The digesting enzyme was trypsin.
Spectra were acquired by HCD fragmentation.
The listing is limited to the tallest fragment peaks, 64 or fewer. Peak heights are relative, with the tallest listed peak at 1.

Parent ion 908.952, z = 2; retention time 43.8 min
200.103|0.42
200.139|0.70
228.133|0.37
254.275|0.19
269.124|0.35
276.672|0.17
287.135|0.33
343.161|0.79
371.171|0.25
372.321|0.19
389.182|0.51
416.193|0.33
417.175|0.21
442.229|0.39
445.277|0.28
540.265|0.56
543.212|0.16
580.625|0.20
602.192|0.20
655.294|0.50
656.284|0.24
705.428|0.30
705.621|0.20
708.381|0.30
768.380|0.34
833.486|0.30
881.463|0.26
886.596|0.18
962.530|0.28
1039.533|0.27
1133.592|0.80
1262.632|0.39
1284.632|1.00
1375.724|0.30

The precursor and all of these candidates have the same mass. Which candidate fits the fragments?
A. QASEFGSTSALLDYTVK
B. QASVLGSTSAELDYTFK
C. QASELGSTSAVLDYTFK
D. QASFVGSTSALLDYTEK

D fits best. Ion matches (b and y): 2 for A, 2 for B, 2 for C and 8 for D.

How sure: near certain
Fragment matches: 540.265 y4, 655.294 y5, 768.380 y6, 881.463 y7, 1039.533 y9, 1284.632 y12, 200.103 b2, 287.135 b3, 269.124 b3-H2O, 416.193 b4-H2O, 417.175 b4-NH3